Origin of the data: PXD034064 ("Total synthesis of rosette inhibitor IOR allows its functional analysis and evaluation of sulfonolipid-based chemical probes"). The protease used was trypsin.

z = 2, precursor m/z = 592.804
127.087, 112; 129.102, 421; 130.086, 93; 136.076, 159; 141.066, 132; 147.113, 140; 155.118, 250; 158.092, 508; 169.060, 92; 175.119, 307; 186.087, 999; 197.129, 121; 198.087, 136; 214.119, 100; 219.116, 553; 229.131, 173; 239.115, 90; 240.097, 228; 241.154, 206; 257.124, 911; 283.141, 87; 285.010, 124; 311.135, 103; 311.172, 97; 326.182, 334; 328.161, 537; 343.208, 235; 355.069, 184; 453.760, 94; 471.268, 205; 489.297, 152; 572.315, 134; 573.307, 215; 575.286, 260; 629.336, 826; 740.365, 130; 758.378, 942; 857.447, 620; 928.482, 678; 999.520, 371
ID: NAAAVEGTGAPAR
Estimated probability: 99%
Modifications: none
Intensity explained: 71%
Organism: Salpingoeca rosetta
Observed mass: 1183.593 Da
Residues whose order the peaks leave open: N1-A2, G9-A10, P11-A12
Fragment matches: y_1 at 175.119, y_3 at 343.208, y_5 at 471.268, y_6 at 572.315, y_7 at 629.336, y_8 at 758.378, y_9 at 857.447, y_10 at 928.482, y_11 at 999.520, b_2 at 186.087, b_3 at 257.124, b_4 at 328.161, y_3-NH3 at 326.182, y_8-H2O at 740.365, b_2-NH3 at 169.060, b_3-H2O at 239.115, b_3-NH3 at 240.097, b_4-NH3 at 311.135, a_2 at 158.092, a_3 at 229.131, int(AAA) at 214.119